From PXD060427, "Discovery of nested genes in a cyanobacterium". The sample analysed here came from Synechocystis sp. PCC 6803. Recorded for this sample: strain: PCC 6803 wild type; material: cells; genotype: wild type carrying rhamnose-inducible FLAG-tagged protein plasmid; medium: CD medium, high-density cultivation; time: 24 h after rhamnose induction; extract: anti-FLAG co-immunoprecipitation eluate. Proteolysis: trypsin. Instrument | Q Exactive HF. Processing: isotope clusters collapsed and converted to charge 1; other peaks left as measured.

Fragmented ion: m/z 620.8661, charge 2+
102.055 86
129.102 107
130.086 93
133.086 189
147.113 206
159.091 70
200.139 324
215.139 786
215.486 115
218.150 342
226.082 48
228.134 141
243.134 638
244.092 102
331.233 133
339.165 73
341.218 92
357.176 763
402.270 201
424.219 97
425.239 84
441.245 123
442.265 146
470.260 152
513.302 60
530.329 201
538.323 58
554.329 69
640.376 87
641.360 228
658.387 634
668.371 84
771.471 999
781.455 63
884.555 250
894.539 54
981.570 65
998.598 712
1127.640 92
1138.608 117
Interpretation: LENLLQQAIAK - secure
Modifications: none
Elemental formula: C55H97N15O17
Monoisotopic mass: 1239.7187 Da
Backbone bonds with an ion: 10 of 10
Organism: Synechocystis sp.
What each peak is: 102.055: immonium E, 129.102: y1-18, 130.086: y1-17, 147.113: y1, 200.139: y2-18, 215.139: a2, 218.150: y2, 226.082: internal EN-18, 228.134: internal NL, 243.134: b2, 244.092: internal EN, 331.233: y3, 339.165: b3-18, 341.218: internal NLL, 357.176: b3, 402.270: y4, 441.245: internal LQQA, 442.265: a4, 470.260: b4, 513.302: y5-17, 530.329: y5, 641.360: y6-17, 658.387: y6, 771.471: y7, 884.555: y8, 981.570: y9-17, 998.598: y9, 1127.640: y10